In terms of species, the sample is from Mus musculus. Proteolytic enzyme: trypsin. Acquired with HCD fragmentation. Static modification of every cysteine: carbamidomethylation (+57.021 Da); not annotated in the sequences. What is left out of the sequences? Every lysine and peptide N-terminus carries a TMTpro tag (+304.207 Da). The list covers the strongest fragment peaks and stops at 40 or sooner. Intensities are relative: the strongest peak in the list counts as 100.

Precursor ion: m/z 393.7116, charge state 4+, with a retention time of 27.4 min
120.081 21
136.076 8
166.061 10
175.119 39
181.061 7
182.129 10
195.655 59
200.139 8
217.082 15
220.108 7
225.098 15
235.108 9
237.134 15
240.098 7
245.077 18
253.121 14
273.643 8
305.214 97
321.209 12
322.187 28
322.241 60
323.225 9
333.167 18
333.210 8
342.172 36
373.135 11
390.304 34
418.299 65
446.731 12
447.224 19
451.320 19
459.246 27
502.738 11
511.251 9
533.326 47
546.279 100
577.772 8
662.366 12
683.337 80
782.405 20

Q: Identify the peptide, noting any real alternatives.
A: IDEQVHSHFR (prob. 99%)

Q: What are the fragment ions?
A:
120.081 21 imm. F
136.076 8 unassigned
166.061 10 unassigned
175.119 39 y_1
181.061 7 unassigned
182.129 10 unassigned
195.655 59 unassigned
200.139 8 unassigned
217.082 15 internal-DE-CO
220.108 7 unassigned
225.098 15 internal-HS
235.108 9 unassigned
237.134 15 internal-VH
240.098 7 unassigned
245.077 18 internal-DE
253.121 14 unassigned
273.643 8 y_4++
305.214 97 intact tag
321.209 12 unassigned
322.187 28 y_2
322.241 60 unassigned
323.225 9 unassigned
333.167 18 y_5-H2O++
333.210 8 unassigned
342.172 36 y_5++
373.135 11 internal-DEQ
390.304 34 a_1
418.299 65 b_1
446.731 12 y_7-H2O++
447.224 19 y_7-NH3++
451.320 19 unassigned
459.246 27 y_3
502.738 11 unassigned
511.251 9 y_8-H2O++
533.326 47 b_2
546.279 100 y_4
577.772 8 y_9++
662.366 12 b_3
683.337 80 y_5
782.405 20 y_6

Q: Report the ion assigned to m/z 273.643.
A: You are looking at y_4++ at m/z 273.643, which corresponds to the last 4 residues (SHFR), charge 2+.

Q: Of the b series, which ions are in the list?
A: b1, b2 and b3.